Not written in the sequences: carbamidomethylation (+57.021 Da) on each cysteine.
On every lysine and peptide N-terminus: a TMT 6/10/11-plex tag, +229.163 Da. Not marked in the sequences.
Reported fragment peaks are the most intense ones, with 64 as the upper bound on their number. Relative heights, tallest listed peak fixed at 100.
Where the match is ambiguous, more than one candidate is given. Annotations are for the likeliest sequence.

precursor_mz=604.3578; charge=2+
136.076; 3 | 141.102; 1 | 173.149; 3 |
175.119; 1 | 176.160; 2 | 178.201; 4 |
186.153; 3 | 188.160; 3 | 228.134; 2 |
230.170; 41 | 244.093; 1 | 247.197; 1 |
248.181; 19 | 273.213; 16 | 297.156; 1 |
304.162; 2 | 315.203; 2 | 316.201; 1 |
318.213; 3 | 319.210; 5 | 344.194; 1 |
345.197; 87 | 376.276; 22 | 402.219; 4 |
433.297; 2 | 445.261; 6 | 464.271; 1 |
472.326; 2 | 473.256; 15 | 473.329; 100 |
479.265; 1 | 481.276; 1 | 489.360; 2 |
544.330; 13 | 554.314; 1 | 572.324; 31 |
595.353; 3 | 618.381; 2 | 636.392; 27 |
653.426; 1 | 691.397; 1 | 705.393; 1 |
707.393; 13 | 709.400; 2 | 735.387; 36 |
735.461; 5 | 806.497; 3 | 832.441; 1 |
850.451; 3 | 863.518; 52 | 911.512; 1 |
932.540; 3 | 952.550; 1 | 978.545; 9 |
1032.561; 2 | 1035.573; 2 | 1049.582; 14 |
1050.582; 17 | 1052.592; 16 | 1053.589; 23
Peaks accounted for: y1 at 376.276, y2 at 473.329, y3 at 636.392, y4 at 735.461, y5 at 806.497, y6 at 863.518, b1 at 345.197, b2 at 402.219, b3 at 473.256, b4 at 572.324, b5 at 735.387, b6 at 832.441, y3-H2O at 618.381, b4-H2O at 554.314, a3 at 445.261, a4 at 544.330, a5 at 707.393, precursor-H2O++ at 595.353, int GAV at 228.134, immonium Y at 136.076, intact tag at 230.170
Interpretation: N[Deamidated]GAVYPK (99%)
Molecular formula: C50[13C]8H92N10[15N]2O15 | Monoisotopic mass: 1206.7014 Da | Residues the ladder does not order: none

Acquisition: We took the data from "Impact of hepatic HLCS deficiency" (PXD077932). Origin (species): Mus musculus. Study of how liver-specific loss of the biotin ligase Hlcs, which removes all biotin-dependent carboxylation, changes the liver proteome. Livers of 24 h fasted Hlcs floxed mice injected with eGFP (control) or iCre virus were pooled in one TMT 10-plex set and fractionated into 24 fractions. The sample: run type: fraction series; material: liver; genotype: Hlcs floxed; time: 24 h fasted; tmt mix: eGFP-injected control and iCre-injected Hlcs liver knockout; fraction: 1. Protease used: trypsin. The fragmentation method was HCD, and the measurements were made on Orbitrap Fusion Lumos.